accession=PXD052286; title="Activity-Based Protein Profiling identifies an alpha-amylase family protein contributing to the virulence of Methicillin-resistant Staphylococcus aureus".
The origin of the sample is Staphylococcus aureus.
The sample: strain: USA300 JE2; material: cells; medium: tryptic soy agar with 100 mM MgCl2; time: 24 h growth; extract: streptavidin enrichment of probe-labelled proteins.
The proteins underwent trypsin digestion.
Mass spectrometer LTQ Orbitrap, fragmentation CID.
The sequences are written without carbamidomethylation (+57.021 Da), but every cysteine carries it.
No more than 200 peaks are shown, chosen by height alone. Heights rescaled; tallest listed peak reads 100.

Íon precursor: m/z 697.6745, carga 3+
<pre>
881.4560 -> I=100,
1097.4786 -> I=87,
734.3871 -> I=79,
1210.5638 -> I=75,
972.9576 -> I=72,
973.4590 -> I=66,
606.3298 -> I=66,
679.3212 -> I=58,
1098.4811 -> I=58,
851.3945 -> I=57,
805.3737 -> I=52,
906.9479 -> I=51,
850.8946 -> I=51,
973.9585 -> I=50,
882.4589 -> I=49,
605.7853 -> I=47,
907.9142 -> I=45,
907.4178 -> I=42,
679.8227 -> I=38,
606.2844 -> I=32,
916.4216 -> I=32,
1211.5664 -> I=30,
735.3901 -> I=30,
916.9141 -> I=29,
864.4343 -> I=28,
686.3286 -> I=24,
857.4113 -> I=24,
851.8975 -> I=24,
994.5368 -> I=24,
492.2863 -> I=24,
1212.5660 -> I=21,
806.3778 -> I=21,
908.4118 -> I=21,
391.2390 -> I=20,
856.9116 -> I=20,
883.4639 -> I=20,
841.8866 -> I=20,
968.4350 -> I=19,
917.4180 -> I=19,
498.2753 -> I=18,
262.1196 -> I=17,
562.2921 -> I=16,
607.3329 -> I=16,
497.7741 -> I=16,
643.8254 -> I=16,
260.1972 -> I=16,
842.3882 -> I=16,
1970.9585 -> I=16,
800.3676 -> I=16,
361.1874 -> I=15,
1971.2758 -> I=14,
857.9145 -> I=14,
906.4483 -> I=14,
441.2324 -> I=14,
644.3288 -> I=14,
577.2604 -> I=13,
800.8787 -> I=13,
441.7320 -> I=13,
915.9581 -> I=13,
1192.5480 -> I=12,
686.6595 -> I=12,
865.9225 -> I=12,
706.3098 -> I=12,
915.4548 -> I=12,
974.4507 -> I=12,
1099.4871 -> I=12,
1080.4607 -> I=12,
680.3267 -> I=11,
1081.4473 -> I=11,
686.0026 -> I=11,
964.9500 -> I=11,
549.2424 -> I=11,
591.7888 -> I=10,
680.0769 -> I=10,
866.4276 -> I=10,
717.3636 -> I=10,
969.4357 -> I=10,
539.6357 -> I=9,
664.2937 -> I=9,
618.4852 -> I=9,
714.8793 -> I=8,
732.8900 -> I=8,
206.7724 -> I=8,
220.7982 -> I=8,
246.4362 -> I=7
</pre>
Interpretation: FNVSEEVYEIFQNTMLK (confidence 99%)
Modified residues: none; Chemical formula: C95H143N21O30S; Calculated monoisotopic mass: 2090.0030 Da; Precursor error: -0.7 ppm; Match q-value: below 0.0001; Protein match: Transketolase (tkt, P66962); Location: 285-301; Order taken from the database: F1-N2, S4-E5, L16-K17
Explained peaks:
- 260.1972: y2
- 262.1196: b2
- 361.1874: b3
- 391.2390: y3
- 441.2324: y7 2+
- 441.7320: y7 2+ 13C
- 492.2863: y4
- 497.7741: y8 2+
- 498.2753: y8 2+ 13C
- 562.2921: y9 2+
- 577.2604: b5
- 606.3298: y5
- 607.3329: y5 13C
- 643.8254: y10 2+
- 644.3288: y10 2+ 13C
- 706.3098: b6
- 717.3636: y6-NH3
- 734.3871: y6
- 735.3901: y6 13C
- 805.3737: b7
- 806.3778: b7 13C
- 856.9116: y14-H2O 2+
- 857.4113: y14-NH3 2+
- 857.9145: y14-NH3 2+ 13C
- 864.4343: y7-NH3
- 865.9225: y14 2+
- 866.4276: y14 2+ 13C
- 881.4560: y7
- 882.4589: y7 13C
- 883.4639: y7 13C2
- 906.4483: y15-H2O 2+
- 906.9479: y15-NH3 2+
- 915.4548: y15 2+
- 915.9581: y15 2+ 13C
- 968.4350: b8
- 969.4357: b8 13C
- 994.5368: y8
- 1080.4607: b9-NH3
- 1097.4786: b9
- 1098.4811: b9 13C
- 1099.4871: b9 13C2
- 1192.5480: b10-H2O
- 1210.5638: b10
- 1211.5664: b10 13C
- 1212.5660: b10 13C2